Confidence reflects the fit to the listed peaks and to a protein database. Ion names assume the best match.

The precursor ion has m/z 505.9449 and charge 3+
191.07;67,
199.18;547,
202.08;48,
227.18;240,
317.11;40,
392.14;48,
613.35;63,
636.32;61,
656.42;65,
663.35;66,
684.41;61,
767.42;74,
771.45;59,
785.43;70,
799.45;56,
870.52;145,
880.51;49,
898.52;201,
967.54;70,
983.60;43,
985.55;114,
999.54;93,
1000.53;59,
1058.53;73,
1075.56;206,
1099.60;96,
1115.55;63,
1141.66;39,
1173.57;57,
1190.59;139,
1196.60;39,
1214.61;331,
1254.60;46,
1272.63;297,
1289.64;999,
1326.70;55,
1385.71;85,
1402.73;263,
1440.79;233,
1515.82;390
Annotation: 191.07 [y2], 199.18 [a2], 202.08 [internal-SN], 227.18 [b2], 317.11 [internal-SND], 392.14 [y4], 636.32 [y13-H2O^2+], 1000.53 [y10-H2O], 1058.53 [y11-NH3], 1075.56 [y11], 1173.57 [y12-NH3], 1190.59 [y12], 1272.63 [y13-NH3], 1289.64 [y13], 1385.71 [y14-NH3], 1402.73 [y14], 1440.79 [b14], 1515.82 [p]
Peptide matches: {"LIVDGRGKATISNDG": 0.99}
PTMs: none | Molecular formula: C63H110N20O23 | Precursor error: +5.0 ppm | Share of listed intensity explained: 67% | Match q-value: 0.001 | Protein match: T-complex protein 1 subunit eta (CCT7, Q99832) | Taxon: Homo sapiens | Neutral mass: 1514.813 Da

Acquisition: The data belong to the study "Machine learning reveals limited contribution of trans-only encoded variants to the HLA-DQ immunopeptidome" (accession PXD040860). Sampled organism(s): Homo sapiens. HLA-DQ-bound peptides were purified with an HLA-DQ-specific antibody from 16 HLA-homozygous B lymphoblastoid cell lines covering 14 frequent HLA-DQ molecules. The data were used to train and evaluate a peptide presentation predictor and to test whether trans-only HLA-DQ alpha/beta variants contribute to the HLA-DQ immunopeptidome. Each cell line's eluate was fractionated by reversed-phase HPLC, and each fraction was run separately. Experimental condition: run type: fraction series; strain: IHW09090; material: HLA-homozygous B lymphoblastoid cells; medium: RPMI with 15% fetal bovine serum and sodium pyruvate; extract: HLA-DQ-bound peptides (SPVL3 antibody affinity eluate); fraction: RP-HPLC fraction 17. A protease was not used on the sample before the peptides were measured. MS/MS acquired on TripleTOF 5600.